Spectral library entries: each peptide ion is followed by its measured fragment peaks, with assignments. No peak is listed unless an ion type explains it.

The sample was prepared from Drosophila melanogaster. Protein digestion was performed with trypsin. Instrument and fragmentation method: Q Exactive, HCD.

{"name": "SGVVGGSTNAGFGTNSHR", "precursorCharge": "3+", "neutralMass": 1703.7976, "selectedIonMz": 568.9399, "msms": [[110.072,39,"imm H"],[120.081,33,"imm F"],[145.061,23,"b2"],[175.119,54,"y1"],[216.134,13,"a3"],[244.129,98,"b3"],[399.209,17,"y3"],[513.256,14,"y4"],[614.302,11,"y5"],[653.303,10,"y13^2"],[671.321,75,"y6"],[673.307,14,"y14-NH3^2"],[681.808,21,"y14^2"],[818.392,28,"y7"],[858.384,10,"y8-NH3"],[875.411,100,"y8"],[946.451,35,"y9"],[1060.493,22,"y10"]]}
Conf.: 0.99

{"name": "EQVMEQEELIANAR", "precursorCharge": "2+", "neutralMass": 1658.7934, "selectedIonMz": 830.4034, "msms": [[101.071,23,"imm Q"],[102.055,15,"a1"],[104.053,8,"imm M"],[175.119,19,"y1"],[203.121,10,"int. VM-CO"],[228.134,9,"int. QV"],[231.116,10,"int. VM"],[240.098,79,"b2-H2O"],[241.081,17,"b2-NH3"],[246.156,11,"y2"],[258.108,100,"b2"],[261.091,17,"int. ME"],[339.166,73,"b3-H2O"],[357.176,38,"b3"],[360.198,18,"y3"],[369.140,9,"int. EQE-H2O"],[387.150,9,"int. EQE"],[389.148,8,"int. MEQ"],[431.236,62,"y4"],[470.206,9,"b4-H2O"],[544.321,32,"y5"],[657.404,31,"y6"],[786.447,35,"y7"],[915.489,48,"y8"],[1025.542,10,"y9-H2O"],[1043.547,48,"y9"],[1154.579,10,"y10-H2O"],[1172.591,53,"y10"],[1303.632,58,"y11"],[1402.701,27,"y12"]]}
Conf.: 0.99

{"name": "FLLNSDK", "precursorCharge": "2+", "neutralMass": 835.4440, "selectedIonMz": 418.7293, "msms": [[120.081,100,"imm F"],[129.102,29,"y1-H2O"],[130.087,18,"y1-NH3"],[147.113,30,"y1"],[199.181,19,"int. LL-CO"],[200.139,3,"int. LN-CO"],[227.176,7,"int. LL"],[228.134,5,"int. LN"],[233.165,26,"a2"],[261.159,5,"b2"],[262.139,6,"y2"],[315.166,4,"int. LNS"],[349.172,12,"y3"],[446.192,3,"y4-NH3"],[463.215,11,"y4"],[559.273,3,"y5-NH3"],[576.299,22,"y5"],[689.383,6,"y6"]]}
Conf.: 0.99

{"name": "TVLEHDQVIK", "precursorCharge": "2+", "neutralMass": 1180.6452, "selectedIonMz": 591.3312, "msms": [[101.071,16,"imm Q"],[102.055,8,"imm E"],[110.072,34,"imm H"],[129.102,69,"y1-H2O"],[130.086,24,"y1-NH3"],[147.113,39,"y1"],[173.128,100,"a2"],[201.123,53,"b2"],[215.139,8,"int. LE-CO"],[243.134,5,"int. LE"],[244.092,6,"int. DQ"],[253.093,6,"int. HD"],[260.197,12,"y2"],[370.209,13,"y6^2"],[381.150,5,"int. HDQ"],[425.724,5,"y7-H2O^2"],[480.219,7,"int. HDQV"],[487.323,6,"y4"],[491.272,15,"y8^2"],[602.350,8,"y5"],[695.342,5,"b6"],[739.410,15,"y6"],[823.395,14,"b7"],[868.451,14,"y7"],[922.464,9,"b8"],[981.537,22,"y8"]]}
Conf.: 0.99

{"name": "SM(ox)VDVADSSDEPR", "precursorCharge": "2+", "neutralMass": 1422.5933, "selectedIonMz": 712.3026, "msms": [[102.055,51,"imm E"],[175.119,38,"y1"],[235.074,100,"b2"],[272.171,55,"y2"],[401.214,22,"y3"],[449.170,34,"b4"],[690.307,53,"y6"],[805.329,34,"y7"],[876.367,75,"y8"],[975.438,40,"y9"],[1090.461,40,"y10"],[1189.526,42,"y11"]]}
Conf.: 0.99